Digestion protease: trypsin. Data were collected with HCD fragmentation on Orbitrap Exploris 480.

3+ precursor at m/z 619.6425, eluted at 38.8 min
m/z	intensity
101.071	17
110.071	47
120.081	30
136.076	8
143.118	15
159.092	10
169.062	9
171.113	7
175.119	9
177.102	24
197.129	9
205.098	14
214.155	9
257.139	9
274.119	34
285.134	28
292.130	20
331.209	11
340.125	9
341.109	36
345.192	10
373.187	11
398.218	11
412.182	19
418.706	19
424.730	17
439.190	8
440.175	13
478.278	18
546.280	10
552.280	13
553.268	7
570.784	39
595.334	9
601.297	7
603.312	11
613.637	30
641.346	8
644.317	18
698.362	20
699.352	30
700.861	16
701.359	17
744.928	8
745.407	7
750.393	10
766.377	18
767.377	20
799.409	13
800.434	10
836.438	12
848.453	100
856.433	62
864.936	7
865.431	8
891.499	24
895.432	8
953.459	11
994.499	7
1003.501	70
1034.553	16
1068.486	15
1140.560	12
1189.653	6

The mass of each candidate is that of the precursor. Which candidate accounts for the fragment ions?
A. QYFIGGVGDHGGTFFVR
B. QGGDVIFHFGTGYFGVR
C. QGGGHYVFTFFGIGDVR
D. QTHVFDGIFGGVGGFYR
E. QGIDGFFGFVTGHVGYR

Answer: B
Totals of matched b and y ions: 5 for A, 14 for B, 2 for C, 3 for D and 2 for E.

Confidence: 99%
Annotation:
- 175.12: y1 +R
- 331.21: y3 +GV
- 478.28: y4 +F
- 641.35: y5 +Y
- 698.36: y6 +G
- 799.41: y7 +T
- 856.43: y8 +G
- 1003.50: y9 +F
- 1140.56: y10 +H
- 570.78: y10(2+)
- 644.32: y11(2+) +F
- 700.86: y12(2+) +I
- 750.39: y13(2+) +V
- 864.94: y16(2+) +GGD
- 169.06: b2-NH3
- 340.13: b4-H2O
- 341.11: b4-NH3
- 439.19: b5-H2O
- 440.18: b5-NH3
- 552.28: b6-H2O
- 553.27: b6-NH3
- 699.35: b7-H2O
- 418.71: b8-H2O(2+)
- 101.07: a1
- 613.64: precursor-H2O(3+)
- 177.10: internal-FG-CO
- 205.10: internal-FG
- 257.14: internal-FH-CO
- 285.13: internal-FH
- 398.22: internal-IFH
- 110.07: imm. H
- 120.08: imm. F
- 136.08: imm. Y
- 701.36: y12(2+)+i
- 865.43: y16(2+)+i